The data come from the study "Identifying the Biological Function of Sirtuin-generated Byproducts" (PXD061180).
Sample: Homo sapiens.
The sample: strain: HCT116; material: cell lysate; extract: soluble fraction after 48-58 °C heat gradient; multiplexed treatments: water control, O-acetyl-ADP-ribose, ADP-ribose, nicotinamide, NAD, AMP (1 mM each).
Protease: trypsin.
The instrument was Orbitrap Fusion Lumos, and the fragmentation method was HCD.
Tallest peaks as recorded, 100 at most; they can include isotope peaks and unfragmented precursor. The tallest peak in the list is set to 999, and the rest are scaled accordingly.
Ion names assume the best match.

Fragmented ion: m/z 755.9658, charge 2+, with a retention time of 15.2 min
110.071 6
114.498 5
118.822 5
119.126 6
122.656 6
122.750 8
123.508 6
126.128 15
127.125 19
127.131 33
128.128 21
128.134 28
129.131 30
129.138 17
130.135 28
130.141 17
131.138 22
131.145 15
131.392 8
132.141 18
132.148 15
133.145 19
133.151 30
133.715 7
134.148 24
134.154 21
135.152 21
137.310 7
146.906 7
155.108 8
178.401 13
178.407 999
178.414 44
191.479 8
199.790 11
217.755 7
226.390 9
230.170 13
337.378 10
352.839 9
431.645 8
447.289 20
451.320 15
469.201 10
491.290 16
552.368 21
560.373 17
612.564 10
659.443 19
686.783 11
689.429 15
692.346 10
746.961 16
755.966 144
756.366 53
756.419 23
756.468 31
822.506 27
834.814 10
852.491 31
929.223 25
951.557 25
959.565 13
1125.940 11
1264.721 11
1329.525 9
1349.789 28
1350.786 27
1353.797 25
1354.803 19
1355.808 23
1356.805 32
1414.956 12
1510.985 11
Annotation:
110.071: immonium H
126.128: tag reporter
127.125: tag reporter
127.131: tag reporter
128.128: tag reporter
128.134: tag reporter
129.131: tag reporter
129.138: tag reporter
130.135: tag reporter
130.141: tag reporter
131.138: tag reporter
131.145: tag reporter
132.141: tag reporter
132.148: tag reporter
133.145: tag reporter
133.151: tag reporter
134.148: tag reporter
134.154: tag reporter
135.152: tag reporter
447.289: b2
451.320: y1
552.368: y2
560.373: b3
659.443: b4
689.429: y3
746.961: precursor-H2O++
755.966: precursor++
756.468: precursor++ 13C
822.506: b5
852.491: y4
951.557: y5
959.565: b6
Shortlist:
* (tmtpro)-AAIVYHTK(tmtpro) [90%]
PTMs: a TMTpro tag on the N-terminus and a TMTpro tag on K8 | Formula: C58[13C]14H117N13[15N]4O17 | Theoretical neutral mass: 1509.9164 Da | Error: +0.4 ppm | Organism: Homo sapiens | Observed mass: 1509.917 Da | Order not fixed by the main ion series: A1-A2